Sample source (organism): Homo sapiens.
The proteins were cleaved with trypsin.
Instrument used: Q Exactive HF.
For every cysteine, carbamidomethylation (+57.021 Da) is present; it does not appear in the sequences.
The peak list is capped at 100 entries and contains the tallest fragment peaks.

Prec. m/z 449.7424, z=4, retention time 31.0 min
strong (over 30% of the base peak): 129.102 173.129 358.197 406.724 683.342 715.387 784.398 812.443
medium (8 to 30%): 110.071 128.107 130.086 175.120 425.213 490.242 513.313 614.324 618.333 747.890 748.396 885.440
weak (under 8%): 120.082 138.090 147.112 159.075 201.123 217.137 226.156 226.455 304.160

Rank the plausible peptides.
VTTGAVRPSDPPKWER
Confidence: 0.99
Close rivals: none close

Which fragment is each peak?
int TG at 159.075, a2 at 173.129, y1 at 175.120, b2 at 201.123, int PK at 226.156, y2 at 304.160, y5(2+) at 358.197, y6(2+) at 406.724, y3 at 490.242, y4 at 618.333, y5 at 715.387, y13(2+) at 747.890, y13(2+)+i at 748.396, y6 at 812.443

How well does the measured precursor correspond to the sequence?
The m/z calculates to 449.7417, so the error is +1.6 ppm.

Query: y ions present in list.
y1, y2, y3, y4, y5, y6 and y13.

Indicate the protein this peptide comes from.
Sickle tail protein homolog (KIAA1217, Q5T5P2), residues 1205 to 1220.